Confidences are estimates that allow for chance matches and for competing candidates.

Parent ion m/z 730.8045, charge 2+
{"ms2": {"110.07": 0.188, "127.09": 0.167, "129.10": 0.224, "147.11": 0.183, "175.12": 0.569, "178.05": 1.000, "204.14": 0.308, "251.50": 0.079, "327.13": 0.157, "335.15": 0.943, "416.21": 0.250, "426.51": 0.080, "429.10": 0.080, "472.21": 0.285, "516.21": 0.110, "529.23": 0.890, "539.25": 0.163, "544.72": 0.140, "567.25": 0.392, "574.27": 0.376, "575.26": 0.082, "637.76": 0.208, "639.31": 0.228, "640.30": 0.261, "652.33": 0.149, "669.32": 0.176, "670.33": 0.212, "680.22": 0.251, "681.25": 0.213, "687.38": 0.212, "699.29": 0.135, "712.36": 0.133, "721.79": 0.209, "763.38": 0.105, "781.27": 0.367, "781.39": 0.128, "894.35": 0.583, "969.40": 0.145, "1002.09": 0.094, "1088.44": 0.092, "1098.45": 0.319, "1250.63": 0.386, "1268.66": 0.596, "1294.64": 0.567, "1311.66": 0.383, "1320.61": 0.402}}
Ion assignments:
y2+ 335.15
y4+ 529.23
y7+ 894.35
y1+ 175.12
b6+ 567.25
y6+ 781.27
y3+ 472.21
y5+ 680.22
parent-H2O++ 721.79
y11++ 637.76
imm H 110.07
a6+ 539.25
y9++ 544.72
b8+ 781.39
y8++ 516.21
b8-H2O+ 763.38
y9+ 1088.44
Leading candidate: VSGEGHITC[Trioxidation]GHC[Carbamidomethyl]R, fairly high
Modifications: trioxidation on C9 and carbamidomethylation on C12 | Calculated monoisotopic mass: 1459.5932 Da | Mass error: +0.8 ppm | Explained intensity: 43% | Cleavages seen: 10 of 12 | From protein: L-threonine 3-dehydrogenase (tdh, A0A157GTI6) | Organism: Enterobacter cloacae | Measured neutral mass: 1459.594 Da | Order not fixed by the main ion series: V1-S2, G3-E4

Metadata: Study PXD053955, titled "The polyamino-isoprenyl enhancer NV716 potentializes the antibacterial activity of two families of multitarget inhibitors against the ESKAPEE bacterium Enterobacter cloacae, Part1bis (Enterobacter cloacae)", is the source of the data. Sample origin: Enterobacter cloacae. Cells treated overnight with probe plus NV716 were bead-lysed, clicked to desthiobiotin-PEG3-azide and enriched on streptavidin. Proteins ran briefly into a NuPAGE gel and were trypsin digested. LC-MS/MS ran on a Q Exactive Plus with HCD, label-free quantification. Conditions of this sample: strain: ATCC 23355; material: cell lysate; extract: streptavidin enrichment of click-labelled proteins. Cleavage enzyme: trypsin. Data were collected on Q Exactive Plus. Peaks come from MaxQuant's processed lists, in which most multiply charged fragments are given as 1+.